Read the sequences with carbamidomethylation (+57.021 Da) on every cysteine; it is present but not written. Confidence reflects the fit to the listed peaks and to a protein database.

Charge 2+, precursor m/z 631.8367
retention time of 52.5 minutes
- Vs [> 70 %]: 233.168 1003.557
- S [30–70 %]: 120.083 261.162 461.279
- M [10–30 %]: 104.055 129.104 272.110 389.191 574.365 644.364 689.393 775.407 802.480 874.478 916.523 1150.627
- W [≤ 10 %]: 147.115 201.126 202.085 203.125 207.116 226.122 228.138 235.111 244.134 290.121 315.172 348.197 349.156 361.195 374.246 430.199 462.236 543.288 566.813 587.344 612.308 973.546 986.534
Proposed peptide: ASMVVMGPMLAR [strong, 90%]
Calculated mass: 1261.6345 Da | Precursor mass error: +19.3 ppm | Explained intensity: 21% | Cleavages seen: 5 of 11 | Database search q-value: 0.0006 | Taxon: Brochothrix thermosphacta
Fragment annotation: 587.344 = y5; 644.364 = y6; 775.407 = y7; 874.478 = y8; 973.546 = y9; 290.121 = b3; 389.191 = b4; 272.110 = b3-H2O; 361.195 = a4; 104.055 = imm. M
Apparently also in the isolation window: IFSNLDISLNK, charge 2, m/z 632.36; its peaks: 147.115 = y1; 261.162 = b2; 348.197 = b3; 374.246 = y3; 461.279 = y4; 574.365 = y5; 689.393 = y6; 802.480 = y7; 916.523 = y8; 1003.557 = b9; 1150.627 = y10

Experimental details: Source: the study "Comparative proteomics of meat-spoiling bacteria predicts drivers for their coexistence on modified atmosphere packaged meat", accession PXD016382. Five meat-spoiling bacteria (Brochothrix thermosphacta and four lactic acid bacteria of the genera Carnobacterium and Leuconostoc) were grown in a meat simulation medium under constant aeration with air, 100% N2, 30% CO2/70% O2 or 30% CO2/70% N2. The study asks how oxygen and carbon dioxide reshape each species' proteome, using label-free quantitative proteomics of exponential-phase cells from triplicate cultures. Sample details: material: bacterial cells; medium: meat simulation medium; time: exponential growth phase. Proteolysis was carried out with trypsin. Instrument and fragmentation method: Q Exactive HF-X, HCD.